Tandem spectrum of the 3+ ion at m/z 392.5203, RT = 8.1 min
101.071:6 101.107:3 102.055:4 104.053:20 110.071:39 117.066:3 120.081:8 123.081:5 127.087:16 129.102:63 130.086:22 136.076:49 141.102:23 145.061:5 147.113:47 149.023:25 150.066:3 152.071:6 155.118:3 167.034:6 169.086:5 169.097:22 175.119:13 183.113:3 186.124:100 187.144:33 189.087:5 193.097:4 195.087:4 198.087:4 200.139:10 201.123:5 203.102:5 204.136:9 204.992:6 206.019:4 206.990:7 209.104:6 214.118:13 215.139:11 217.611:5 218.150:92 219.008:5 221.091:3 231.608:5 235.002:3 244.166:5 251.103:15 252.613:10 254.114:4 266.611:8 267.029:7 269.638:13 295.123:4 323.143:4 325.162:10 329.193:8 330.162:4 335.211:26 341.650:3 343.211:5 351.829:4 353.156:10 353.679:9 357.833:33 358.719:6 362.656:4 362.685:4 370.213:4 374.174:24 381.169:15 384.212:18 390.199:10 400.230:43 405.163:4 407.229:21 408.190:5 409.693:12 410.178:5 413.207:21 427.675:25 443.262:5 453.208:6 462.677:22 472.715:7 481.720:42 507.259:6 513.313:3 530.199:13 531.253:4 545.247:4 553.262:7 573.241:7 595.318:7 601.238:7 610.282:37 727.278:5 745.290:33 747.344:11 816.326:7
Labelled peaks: 147.113: y1; 218.150: y2; 390.199: y4; 553.262: y5; 610.282: y6; 747.344: y7; 374.174: y7++; 409.693: y8++; 453.208: y9++; 481.720: y10++; 531.253: y11++; 214.118: b2; 129.102: y1-H2O; 130.086: y1-NH3; 200.139: y2-H2O; 201.123: y2-NH3; 472.715: y10-H2O++; 254.114: b3-NH3; 186.124: a2; 353.156: int GSAH; 101.107: imm K; 110.071: imm H; 136.076: imm Y
Best candidate: NVGSAHGYGDAK (99%)
Modifications: none; Molecular formula: C49H74N16O18; Monoisotopic mass: 1174.5367 Da; Matched intensity: 45%; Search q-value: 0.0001; Measured neutral mass: 1174.539 Da; Stretches of unproven order: G9-D10

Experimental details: Digestion: trypsin. Acquisition: HCD on Orbitrap Exploris 480.